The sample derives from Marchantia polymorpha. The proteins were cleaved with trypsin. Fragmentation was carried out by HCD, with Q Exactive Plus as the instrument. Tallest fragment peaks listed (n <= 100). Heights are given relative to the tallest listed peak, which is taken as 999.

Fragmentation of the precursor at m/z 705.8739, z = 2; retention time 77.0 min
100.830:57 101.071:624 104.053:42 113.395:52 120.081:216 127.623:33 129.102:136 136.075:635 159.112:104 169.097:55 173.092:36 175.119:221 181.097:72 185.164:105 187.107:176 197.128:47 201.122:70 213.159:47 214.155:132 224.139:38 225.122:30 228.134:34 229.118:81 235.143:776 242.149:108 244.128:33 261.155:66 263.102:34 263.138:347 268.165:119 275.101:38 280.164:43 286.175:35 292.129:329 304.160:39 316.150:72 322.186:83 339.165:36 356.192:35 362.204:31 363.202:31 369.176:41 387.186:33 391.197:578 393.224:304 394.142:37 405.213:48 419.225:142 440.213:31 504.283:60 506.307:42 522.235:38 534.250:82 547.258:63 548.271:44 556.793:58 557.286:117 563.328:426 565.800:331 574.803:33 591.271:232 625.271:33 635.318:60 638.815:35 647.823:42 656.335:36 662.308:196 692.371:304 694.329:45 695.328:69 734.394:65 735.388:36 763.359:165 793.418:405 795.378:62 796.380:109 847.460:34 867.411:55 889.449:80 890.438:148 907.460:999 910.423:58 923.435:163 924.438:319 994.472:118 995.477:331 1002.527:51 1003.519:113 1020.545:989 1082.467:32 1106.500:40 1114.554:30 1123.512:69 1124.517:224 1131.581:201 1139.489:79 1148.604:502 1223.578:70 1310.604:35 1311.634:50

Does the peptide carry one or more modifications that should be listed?
Modifications to report: none.

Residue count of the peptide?
12 amino acid residues.

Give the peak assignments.
175.119: y1, 322.186: y2, 393.224: y3, 506.307: y4, 563.328: y5, 692.371: y6, 793.418: y7, 907.460: y8, 1020.545: y9, 1148.604: y10, 574.803: y10(2+), 656.335: y11(2+), 263.138: b2, 391.197: b3, 504.283: b4, 889.449: y8-H2O, 890.438: y8-NH3, 1002.527: y9-H2O, 1003.519: y9-NH3, 1131.581: y10-NH3, 565.800: y10-H2O(2+), 647.823: y11-NH3(2+), 235.143: a2, 363.202: a3, 214.155: QL-CO internal, 228.134: LN internal, 242.149: QL internal, 292.129: YQ internal, 356.192: QLN internal, 405.213: YQL internal, 101.071: imm Q, 120.081: imm F, 136.075: imm Y

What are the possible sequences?
VYQLNTEGIAFR
Assignment confidence: near certain, 99%
Probable co-eluting peptide: VSVEAGATFGWER, charge 2, m/z 704.85; its peaks: 187.107: b2, 286.175: b3, 304.160: y2, 547.258: y4, 694.329: y5, 795.378: y6, 923.435: y8, 994.472: y9, 1123.512: y10